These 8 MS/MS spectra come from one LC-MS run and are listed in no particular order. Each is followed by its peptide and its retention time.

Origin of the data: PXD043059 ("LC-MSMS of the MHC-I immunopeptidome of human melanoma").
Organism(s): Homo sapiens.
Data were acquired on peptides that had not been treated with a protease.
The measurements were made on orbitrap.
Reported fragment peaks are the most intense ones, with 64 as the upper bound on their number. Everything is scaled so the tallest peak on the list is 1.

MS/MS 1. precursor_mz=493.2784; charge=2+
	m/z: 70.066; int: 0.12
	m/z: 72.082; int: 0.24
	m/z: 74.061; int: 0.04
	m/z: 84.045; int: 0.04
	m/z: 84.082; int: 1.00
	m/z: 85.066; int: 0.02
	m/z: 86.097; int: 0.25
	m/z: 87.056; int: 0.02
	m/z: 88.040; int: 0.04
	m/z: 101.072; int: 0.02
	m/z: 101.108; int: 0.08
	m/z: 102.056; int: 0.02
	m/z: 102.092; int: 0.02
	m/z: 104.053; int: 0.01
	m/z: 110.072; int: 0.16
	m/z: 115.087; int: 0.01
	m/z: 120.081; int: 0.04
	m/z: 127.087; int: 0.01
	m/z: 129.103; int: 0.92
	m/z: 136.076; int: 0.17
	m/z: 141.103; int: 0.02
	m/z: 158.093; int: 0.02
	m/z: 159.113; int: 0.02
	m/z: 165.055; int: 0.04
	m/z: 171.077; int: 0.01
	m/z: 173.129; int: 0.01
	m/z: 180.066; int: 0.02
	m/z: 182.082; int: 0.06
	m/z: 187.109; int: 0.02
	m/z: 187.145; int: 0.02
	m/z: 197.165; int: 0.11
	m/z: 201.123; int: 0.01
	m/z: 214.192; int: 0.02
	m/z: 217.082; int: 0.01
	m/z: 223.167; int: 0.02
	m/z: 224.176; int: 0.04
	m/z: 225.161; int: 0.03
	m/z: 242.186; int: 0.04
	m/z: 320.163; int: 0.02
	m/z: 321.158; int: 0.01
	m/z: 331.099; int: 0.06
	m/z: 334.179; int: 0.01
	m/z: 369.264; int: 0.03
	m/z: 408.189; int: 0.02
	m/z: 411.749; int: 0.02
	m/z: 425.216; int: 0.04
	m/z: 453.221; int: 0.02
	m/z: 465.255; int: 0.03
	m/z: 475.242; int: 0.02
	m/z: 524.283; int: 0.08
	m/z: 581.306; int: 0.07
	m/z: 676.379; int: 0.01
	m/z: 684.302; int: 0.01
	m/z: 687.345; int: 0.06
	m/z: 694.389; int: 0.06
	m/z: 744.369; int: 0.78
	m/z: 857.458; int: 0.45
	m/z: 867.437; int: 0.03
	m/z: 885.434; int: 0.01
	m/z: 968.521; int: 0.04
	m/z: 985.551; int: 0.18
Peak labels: 72.082 imm V | 84.082 imm K-NH3 | 86.097 imm L/I | 101.108 a1 | 136.076 imm Y | 159.113 internal-VS-CO | 182.082 y1 | 187.109 internal-VS | 214.192 a2 | 224.176 b2-H2O | 225.161 b2-NH3 | 242.186 b2 | 320.163 internal-GYV | 321.158 y2-NH3 | 334.179 internal-LGY | 408.189 y3-NH3 | 425.216 y3 | 524.283 y4 | 687.345 y5 | 744.369 y6 | 857.458 y7 | 985.551 precursor
Candidate: KLGYVSRY [99%]
RT (min): 40.1

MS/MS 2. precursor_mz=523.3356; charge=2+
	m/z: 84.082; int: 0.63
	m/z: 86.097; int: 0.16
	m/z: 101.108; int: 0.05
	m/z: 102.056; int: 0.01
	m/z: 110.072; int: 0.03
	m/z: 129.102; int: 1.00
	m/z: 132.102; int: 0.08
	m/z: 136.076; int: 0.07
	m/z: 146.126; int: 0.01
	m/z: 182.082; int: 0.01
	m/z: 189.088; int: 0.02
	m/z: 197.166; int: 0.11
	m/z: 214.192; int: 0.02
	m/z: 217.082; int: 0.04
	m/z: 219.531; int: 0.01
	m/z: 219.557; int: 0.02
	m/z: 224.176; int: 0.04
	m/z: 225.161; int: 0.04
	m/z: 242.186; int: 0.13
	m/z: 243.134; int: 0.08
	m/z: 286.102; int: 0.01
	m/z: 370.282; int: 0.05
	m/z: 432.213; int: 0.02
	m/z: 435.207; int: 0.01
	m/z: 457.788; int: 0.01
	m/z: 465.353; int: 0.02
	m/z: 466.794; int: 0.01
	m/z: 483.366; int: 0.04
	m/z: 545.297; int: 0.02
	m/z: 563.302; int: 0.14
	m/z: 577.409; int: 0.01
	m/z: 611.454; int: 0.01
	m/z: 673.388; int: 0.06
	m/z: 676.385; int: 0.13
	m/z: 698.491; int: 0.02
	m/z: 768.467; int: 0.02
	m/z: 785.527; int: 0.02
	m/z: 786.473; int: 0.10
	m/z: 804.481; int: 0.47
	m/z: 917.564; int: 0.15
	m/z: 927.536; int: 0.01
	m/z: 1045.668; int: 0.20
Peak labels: 84.082 imm K-NH3 | 86.097 imm L/I | 101.108 a1 | 102.056 imm E | 132.102 y1 | 189.088 internal-SE-CO | 214.192 a2 | 217.082 internal-SE | 224.176 b2-H2O | 225.161 b2-NH3 | 242.186 b2 | 243.134 y2-H2O | 370.282 b3 | 435.207 y4 | 457.788 b8++ | 465.353 b4-H2O | 483.366 b4 | 545.297 y5-H2O | 563.302 y5 | 611.454 b5 | 676.385 y6 | 698.491 b6 | 785.527 b7 | 786.473 y7-H2O | 804.481 y7 | 917.564 y8
Candidate: KIKLKSSEL [99%]
RT (min): 33.3

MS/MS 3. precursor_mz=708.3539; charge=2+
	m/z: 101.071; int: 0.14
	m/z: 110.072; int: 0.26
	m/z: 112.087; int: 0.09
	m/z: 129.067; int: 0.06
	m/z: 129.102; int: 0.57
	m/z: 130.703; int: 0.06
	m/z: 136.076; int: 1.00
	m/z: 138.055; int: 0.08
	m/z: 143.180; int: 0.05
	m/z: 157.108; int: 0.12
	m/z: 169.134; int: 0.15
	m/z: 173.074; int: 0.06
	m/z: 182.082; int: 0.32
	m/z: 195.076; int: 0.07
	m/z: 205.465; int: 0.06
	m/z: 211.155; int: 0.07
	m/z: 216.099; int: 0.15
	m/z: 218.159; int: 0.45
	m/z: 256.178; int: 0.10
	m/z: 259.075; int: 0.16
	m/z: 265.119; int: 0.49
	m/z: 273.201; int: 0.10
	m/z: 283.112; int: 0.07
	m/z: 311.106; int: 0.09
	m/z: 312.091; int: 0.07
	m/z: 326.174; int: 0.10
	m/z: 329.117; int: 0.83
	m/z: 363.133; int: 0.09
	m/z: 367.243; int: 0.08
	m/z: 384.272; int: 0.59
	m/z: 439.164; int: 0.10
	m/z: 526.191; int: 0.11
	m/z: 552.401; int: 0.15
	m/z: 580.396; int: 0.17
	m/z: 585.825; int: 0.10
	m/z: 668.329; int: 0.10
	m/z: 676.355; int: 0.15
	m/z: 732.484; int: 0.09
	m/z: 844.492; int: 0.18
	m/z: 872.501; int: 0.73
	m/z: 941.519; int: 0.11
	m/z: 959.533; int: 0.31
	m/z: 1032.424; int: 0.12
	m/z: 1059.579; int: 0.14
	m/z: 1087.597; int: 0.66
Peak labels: 101.071 imm Q | 112.087 imm R-NH3 | 136.076 imm Y | 182.082 y1 | 216.099 internal-SQ | 256.178 b2 | 265.119 y2-CH4SO | 311.106 y2-H2O | 326.174 internal-PVE | 329.117 y2 | 363.133 internal-SQM[Oxidation] | 367.243 b3-NH3 | 384.272 b3 | 439.164 y3-H2O | 526.191 y4-H2O | 552.401 a5 | 580.396 b5 | 676.355 precursor-CH4SO++ | 872.501 b7 | 941.519 b8-H2O | 959.533 b8 | 1032.424 y8 | 1087.597 b9
Candidate: RVKPVEYSQM[Oxidation]Y [99%]
RT (min): 39.3

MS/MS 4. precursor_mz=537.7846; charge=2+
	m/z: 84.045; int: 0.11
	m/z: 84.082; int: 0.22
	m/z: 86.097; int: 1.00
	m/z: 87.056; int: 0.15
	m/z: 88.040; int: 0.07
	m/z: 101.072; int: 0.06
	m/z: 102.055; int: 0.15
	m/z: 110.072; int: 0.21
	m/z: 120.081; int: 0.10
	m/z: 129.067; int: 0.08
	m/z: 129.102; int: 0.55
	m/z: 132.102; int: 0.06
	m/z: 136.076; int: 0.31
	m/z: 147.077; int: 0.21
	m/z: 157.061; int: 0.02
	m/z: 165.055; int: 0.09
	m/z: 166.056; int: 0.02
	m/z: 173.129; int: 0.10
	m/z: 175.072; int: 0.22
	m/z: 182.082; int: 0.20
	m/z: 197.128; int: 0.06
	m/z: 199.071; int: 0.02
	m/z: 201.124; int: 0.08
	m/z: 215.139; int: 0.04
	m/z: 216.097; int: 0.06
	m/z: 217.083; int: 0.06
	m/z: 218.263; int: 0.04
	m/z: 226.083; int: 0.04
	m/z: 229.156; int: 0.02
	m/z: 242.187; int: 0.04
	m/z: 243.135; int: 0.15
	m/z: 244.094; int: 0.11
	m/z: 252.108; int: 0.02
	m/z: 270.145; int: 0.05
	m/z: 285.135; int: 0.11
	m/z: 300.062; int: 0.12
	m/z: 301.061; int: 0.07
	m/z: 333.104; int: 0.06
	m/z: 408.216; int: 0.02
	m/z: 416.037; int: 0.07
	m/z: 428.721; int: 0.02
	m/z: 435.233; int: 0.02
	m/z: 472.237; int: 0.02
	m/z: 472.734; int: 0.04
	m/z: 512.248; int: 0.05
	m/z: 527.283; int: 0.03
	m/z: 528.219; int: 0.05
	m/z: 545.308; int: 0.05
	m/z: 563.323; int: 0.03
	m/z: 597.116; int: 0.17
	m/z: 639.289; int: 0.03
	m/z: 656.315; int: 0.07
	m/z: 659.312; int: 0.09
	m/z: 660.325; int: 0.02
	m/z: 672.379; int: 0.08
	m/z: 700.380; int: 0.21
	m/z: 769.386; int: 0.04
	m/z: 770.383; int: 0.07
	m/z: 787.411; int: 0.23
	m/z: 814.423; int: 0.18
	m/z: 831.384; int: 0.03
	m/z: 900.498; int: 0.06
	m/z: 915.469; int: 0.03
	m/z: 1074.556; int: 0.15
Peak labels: 84.045 imm E-H2O | 84.082 imm K-NH3 | 86.097 imm L/I | 87.056 imm N | 102.055 imm E | 110.072 imm H | 120.081 imm F | 132.102 y1 | 147.077 a2 | 157.061 b2-H2O | 173.129 internal-SL-CO | 175.072 b2 | 201.124 internal-SL | 216.097 internal-NE-CO | 226.083 internal-NE-H2O | 242.187 internal-LK | 243.135 y2-H2O | 244.094 internal-NE | 252.108 internal-HN | 270.145 b3-H2O | 285.135 internal-FH | 472.237 b8++ | 512.248 y4 | 528.219 internal-FHNE | 545.308 b5-H2O | 563.323 b5 | 659.312 y5 | 700.380 b6 | 770.383 y6-NH3 | 787.411 y6 | 814.423 b7 | 900.498 y7 | 1074.556 precursor
Candidate: SSLKFHNEL [99%]
RT (min): 48.6

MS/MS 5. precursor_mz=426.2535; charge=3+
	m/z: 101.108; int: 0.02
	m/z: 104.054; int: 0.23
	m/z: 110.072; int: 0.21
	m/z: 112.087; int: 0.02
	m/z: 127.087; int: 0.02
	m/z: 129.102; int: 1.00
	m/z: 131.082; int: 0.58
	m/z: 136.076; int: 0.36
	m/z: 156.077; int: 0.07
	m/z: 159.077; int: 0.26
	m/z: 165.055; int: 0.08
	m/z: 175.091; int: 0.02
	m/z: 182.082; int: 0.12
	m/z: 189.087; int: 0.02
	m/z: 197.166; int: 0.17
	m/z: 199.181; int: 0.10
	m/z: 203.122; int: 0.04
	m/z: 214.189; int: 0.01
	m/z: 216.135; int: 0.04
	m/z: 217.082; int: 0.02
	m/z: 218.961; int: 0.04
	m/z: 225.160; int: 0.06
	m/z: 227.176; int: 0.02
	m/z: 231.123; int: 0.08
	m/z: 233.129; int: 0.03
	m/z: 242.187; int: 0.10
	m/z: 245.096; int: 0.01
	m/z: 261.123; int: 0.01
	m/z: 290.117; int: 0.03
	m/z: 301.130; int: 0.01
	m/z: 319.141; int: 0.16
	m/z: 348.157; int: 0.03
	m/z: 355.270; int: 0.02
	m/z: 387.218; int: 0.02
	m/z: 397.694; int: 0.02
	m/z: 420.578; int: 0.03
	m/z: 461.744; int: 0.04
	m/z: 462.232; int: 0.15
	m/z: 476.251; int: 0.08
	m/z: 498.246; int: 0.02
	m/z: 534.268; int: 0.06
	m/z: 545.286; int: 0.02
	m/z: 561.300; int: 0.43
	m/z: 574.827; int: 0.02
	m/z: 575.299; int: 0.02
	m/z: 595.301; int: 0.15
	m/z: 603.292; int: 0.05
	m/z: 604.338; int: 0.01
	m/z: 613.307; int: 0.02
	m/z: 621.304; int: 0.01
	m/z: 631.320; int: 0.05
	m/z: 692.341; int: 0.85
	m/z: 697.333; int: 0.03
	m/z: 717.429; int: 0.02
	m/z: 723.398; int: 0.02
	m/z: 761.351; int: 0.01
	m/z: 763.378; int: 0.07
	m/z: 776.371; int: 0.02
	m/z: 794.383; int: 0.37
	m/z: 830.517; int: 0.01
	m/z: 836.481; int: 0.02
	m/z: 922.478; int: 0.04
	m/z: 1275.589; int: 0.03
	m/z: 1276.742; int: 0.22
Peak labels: 101.108 a1 | 110.072 imm H | 136.076 imm Y | 182.082 y1 | 214.189 a2 | 225.160 b2-NH3 | 242.187 b2 | 301.130 y2-H2O | 319.141 y2 | 348.157 internal-PYS | 355.270 b3 | 397.694 y6++ | 420.578 precursor-NH3+++ | 461.744 y7++ | 476.251 internal-KPYS | 534.268 y4 | 574.827 y9++ | 613.307 internal-PYSKH | 697.333 y5 | 776.371 y6-H2O | 794.383 y6 | 830.517 b7 | 922.478 y7 | 1276.742 precursor
Candidate: KIIKPYSKHY [99%]
RT (min): 24.2

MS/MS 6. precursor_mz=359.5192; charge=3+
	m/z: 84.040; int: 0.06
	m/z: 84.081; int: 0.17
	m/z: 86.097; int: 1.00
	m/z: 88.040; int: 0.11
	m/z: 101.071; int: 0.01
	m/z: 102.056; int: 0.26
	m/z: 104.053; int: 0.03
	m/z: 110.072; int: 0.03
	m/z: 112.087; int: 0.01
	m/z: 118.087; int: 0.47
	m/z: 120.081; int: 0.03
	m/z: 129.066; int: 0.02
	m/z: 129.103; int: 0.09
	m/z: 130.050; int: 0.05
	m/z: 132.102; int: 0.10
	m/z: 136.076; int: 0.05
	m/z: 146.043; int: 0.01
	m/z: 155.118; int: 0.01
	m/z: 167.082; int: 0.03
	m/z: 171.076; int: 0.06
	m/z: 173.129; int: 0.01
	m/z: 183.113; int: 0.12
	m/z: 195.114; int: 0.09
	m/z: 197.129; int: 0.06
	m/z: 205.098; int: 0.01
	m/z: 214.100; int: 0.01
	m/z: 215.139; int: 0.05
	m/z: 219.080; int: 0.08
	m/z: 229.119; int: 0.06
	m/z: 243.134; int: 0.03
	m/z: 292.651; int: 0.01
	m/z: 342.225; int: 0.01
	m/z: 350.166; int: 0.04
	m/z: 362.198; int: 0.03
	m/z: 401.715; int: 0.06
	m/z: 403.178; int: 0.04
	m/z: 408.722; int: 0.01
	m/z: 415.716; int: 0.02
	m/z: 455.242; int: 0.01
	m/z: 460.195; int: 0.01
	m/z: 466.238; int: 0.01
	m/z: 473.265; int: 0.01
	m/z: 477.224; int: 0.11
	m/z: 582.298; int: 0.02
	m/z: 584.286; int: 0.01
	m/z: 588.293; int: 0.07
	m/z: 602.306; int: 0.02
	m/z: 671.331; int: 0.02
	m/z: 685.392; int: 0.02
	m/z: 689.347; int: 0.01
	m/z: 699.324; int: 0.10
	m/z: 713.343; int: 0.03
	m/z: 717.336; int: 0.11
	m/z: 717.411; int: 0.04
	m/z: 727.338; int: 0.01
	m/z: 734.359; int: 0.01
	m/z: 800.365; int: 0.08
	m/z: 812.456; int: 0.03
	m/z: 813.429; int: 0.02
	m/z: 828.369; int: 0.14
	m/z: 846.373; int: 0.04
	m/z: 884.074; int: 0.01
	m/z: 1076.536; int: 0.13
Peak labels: 84.081 imm K-NH3 | 86.097 imm L/I | 88.040 a1 | 102.056 imm E | 104.053 imm M | 112.087 imm R-NH3 | 118.087 y1 | 215.139 internal-EL-CO | 219.080 a2 | 229.119 y2-H2O | 243.134 internal-EL | 342.225 internal-RGK | 350.166 b6-H2O++ | 403.178 b3 | 415.716 b7++ | 460.195 b4 | 473.265 internal-MRGK | 588.293 b5 | 689.347 a6 | 699.324 b6-H2O | 717.336 b6 | 812.456 y7-H2O | 1076.536 precursor
Candidate: DMRGKELEV [99%]
RT (min): 45.4

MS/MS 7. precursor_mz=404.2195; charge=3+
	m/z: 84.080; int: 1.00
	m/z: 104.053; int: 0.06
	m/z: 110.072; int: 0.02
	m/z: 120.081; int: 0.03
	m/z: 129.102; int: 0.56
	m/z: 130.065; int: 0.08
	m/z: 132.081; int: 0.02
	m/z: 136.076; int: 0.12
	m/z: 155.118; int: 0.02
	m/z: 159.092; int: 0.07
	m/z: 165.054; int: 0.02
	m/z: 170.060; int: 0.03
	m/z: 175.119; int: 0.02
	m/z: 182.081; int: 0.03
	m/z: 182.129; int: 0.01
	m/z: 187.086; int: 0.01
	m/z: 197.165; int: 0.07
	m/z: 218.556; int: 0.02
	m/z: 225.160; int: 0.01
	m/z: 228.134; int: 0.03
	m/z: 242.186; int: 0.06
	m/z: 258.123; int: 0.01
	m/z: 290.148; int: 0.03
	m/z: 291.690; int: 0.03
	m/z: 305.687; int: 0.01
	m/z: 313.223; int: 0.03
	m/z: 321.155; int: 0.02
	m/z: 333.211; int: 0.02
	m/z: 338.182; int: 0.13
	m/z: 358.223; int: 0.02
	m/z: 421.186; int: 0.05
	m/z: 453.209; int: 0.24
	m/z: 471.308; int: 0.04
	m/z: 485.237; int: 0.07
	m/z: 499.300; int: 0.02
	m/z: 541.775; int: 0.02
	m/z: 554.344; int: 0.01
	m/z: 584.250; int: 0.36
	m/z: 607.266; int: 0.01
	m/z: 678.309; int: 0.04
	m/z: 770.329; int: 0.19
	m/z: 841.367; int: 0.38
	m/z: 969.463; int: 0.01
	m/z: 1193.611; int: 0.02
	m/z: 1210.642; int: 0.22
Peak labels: 84.080 imm K-NH3 | 104.053 imm M | 136.076 imm Y | 159.092 imm W | 182.081 y1 | 225.160 b2-NH3 | 242.186 b2 | 258.123 internal-AW | 305.687 b5-NH3++ | 313.223 internal-IKA | 321.155 y2-NH3 | 338.182 y2 | 421.186 y6++ | 453.209 y3 | 485.237 y7++ | 499.300 internal-IKAW | 541.775 y8++ | 584.250 y4 | 770.329 y5 | 841.367 y6 | 969.463 y7 | 1210.642 precursor
Candidate: KIKAWMDRY [99%]
RT (min): 45.8

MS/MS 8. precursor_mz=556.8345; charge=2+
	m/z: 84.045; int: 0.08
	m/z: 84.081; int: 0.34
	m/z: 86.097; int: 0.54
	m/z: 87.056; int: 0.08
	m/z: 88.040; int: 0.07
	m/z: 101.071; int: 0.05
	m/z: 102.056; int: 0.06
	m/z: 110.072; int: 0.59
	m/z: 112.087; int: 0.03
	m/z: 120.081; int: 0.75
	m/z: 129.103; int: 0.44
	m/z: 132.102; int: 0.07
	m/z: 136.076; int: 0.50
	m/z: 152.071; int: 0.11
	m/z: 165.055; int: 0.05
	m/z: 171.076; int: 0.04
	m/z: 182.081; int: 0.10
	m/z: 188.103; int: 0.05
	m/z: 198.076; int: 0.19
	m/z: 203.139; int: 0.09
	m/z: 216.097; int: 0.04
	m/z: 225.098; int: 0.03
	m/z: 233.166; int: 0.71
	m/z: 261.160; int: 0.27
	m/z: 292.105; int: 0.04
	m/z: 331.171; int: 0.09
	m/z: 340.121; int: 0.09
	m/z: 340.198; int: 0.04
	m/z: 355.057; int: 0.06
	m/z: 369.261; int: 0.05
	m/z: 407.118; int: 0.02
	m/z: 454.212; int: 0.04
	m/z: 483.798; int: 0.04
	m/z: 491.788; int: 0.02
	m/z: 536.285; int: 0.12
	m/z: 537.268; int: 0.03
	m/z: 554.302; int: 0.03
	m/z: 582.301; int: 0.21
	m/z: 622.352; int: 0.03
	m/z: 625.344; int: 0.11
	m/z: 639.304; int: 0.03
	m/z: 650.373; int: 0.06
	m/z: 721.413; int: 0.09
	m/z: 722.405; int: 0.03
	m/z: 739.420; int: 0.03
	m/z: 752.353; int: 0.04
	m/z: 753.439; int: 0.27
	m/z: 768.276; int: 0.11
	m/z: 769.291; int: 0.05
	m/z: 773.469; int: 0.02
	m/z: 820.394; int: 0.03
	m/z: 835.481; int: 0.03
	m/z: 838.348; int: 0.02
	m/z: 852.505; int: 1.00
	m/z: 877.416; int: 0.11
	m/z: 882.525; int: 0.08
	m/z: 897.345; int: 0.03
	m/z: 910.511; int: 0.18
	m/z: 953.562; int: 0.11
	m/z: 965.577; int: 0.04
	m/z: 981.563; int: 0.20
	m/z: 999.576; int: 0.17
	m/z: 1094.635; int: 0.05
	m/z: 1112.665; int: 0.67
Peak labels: 84.045 imm E-H2O | 84.081 imm K-NH3 | 86.097 imm L/I | 102.056 imm E | 110.072 imm H | 112.087 imm R-NH3 | 120.081 imm F | 132.102 y1 | 203.139 y2 | 233.166 a2 | 261.160 b2 | 340.198 y3 | 625.344 y5 | 753.439 y6 | 773.469 b6 | 835.481 y7-NH3 | 852.505 y7 | 953.562 a8 | 965.577 y8 | 981.563 b8 | 1112.665 precursor
Candidate: FIVKREHAL [99%]
RT (min): 38.1